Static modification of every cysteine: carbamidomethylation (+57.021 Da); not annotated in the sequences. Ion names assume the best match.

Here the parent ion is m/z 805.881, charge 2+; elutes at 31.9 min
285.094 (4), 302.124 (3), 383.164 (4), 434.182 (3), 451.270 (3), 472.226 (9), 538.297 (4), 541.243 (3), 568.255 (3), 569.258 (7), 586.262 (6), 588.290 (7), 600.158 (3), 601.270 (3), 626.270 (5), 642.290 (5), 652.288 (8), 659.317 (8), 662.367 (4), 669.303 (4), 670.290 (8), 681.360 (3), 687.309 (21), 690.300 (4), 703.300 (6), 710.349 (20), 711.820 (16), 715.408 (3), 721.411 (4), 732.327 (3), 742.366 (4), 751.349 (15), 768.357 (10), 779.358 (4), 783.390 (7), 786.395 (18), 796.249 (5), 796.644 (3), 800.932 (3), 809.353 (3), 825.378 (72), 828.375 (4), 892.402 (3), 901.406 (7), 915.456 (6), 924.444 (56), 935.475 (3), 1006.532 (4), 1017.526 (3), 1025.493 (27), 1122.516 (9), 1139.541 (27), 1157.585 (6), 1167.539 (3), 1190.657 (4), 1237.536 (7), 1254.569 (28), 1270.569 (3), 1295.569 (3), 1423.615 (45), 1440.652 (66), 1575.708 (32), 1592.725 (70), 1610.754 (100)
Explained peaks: [(451.270, "y3"), (538.297, "y4"), (710.349, "y6"), (825.378, "y7"), (924.444, "y8"), (1025.493, "y9"), (1139.541, "y10"), (1254.569, "y11"), (1440.652, "y12"), (472.226, "b4"), (586.262, "b5"), (687.309, "b6"), (901.406, "b8"), (1122.516, "y10-NH3"), (1237.536, "y11-NH3"), (1423.615, "y12-NH3"), (711.820, "y12-H2O++"), (568.255, "b5-H2O"), (669.303, "b6-H2O"), (670.290, "b6-NH3"), (768.357, "b7-H2O"), (659.317, "a6"), (1610.754, "precursor")]
Top hit: GLWDNTVDGDSLYR, confident, 99%
Share of listed intensity explained: 66%; Bond coverage: 9 of 13; Source protein: Uncharacterized protein (AM588_10001243, W2KKM9); Position in protein: 167-180; Species: Phytophthora nicotianae

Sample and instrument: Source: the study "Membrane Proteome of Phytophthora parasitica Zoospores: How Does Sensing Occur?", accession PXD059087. This one is from Phytophthora nicotianae. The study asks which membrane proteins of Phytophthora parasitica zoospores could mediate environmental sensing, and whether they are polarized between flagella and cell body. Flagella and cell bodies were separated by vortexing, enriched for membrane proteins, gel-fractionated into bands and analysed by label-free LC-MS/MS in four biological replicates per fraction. Cleavage enzyme: trypsin. Instrument used: timsTOF Pro.